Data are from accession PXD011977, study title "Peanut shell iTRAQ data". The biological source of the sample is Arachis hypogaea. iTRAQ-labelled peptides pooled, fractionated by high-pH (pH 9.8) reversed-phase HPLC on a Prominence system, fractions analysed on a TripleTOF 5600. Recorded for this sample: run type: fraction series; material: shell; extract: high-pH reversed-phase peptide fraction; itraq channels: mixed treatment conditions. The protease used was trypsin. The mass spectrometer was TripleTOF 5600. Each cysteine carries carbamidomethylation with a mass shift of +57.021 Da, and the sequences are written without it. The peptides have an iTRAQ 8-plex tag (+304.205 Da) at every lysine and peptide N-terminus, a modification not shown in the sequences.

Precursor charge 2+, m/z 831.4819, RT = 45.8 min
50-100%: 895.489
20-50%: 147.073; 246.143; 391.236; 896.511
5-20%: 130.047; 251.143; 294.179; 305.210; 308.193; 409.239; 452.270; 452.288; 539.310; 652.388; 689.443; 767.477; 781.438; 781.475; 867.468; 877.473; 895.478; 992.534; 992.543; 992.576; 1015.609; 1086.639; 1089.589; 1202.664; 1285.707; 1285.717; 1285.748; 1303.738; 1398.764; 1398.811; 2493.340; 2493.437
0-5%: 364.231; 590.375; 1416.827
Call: FSLENPPLTIVQ (prob. 99%)
Modified residues: only the fixed ones | Formula: C70[13C]7H124N17[15N]O22 | Intensity explained: 33% | Backbone bonds with an ion: 10 of 11 | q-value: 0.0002 | Order taken from the database: V11-Q12
Fragment ions: y(2)+ 246.143 | y(7)+ 767.477 | b(1)+ 452.288 | b(2)+ 539.310 | b(3)+ 652.388 | b(4)+ 781.438 | b(5)+ 895.478 | b(6)+ 992.534 | b(7)+ 1089.589 | b(8)+ 1202.664 | b(9)+ 1303.738 | b(10)+ 1416.827 | y(9)-H2O+ 992.543 | b(5)-H2O+ 877.473 | b(9)-H2O+ 1285.707 | b(10)-H2O+ 1398.811 | tag ion 305.210